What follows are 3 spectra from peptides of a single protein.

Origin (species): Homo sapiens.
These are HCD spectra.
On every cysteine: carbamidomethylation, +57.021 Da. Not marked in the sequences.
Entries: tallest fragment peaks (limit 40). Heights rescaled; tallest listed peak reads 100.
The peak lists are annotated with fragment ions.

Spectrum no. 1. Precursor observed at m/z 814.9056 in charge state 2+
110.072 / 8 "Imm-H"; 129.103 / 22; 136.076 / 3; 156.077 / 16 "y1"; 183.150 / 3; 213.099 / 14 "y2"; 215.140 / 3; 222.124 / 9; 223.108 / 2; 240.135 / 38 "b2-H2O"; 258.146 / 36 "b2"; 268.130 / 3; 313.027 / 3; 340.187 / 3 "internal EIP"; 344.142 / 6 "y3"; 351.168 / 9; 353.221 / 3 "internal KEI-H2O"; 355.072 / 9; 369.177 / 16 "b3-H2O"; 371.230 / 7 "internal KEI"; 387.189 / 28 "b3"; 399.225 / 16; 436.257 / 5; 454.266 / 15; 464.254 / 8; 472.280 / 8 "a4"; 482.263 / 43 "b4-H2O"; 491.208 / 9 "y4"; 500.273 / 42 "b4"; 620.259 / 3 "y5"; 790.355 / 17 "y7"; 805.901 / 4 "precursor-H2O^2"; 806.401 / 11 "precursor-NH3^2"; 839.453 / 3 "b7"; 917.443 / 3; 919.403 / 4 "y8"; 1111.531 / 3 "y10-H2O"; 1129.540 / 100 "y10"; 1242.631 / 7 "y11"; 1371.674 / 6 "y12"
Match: EKEIPIEGLEFMGH
Confidence in the match: 0.99
Not ruled out: n/a

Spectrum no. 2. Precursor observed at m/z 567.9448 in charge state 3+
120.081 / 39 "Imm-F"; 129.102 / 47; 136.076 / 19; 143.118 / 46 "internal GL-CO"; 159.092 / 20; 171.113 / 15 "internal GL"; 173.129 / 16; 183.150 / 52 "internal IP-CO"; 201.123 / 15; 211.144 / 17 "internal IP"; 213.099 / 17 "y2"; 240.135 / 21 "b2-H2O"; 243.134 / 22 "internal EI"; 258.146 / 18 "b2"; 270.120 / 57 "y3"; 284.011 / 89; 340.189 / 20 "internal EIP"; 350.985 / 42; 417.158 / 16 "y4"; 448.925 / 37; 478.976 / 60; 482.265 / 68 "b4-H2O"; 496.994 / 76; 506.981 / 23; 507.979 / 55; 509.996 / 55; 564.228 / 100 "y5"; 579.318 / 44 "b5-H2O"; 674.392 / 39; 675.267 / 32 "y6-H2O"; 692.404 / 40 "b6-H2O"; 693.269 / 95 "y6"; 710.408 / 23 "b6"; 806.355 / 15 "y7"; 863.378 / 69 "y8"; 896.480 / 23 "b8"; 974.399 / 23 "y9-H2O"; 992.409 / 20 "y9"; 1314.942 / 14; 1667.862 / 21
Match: EKEIPIEGLEFM[+15.9949]GHG
Confidence in the match: 0.99
Not ruled out: n/a

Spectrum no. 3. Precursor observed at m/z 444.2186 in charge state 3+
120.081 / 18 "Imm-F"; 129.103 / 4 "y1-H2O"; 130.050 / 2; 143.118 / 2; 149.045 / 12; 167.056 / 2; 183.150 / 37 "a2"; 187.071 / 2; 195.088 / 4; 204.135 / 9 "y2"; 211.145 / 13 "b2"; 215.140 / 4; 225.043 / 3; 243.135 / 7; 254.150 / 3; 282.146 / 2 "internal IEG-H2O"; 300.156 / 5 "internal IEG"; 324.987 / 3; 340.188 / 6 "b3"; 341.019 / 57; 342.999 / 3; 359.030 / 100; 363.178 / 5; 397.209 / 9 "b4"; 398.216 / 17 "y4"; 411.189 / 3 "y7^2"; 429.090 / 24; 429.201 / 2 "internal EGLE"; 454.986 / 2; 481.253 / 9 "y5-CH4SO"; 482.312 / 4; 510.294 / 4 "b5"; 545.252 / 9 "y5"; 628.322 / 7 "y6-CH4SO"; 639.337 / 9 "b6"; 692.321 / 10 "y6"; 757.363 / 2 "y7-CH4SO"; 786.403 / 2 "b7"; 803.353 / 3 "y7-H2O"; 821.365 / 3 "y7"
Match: PIEGLEFM[+15.9949]GHGK
Confidence in the match: 0.90
Not ruled out: n/a

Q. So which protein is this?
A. TP53-regulated inhibitor of apoptosis 1 (TRIAP1, O43715).

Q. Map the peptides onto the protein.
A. EKEIPIEGLEFMGH (54-67), EKEIPIEGLEFMGHG (54-68), PIEGLEFMGHGK (58-69).

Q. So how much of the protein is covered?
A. Coverage 21% (16/76 residues).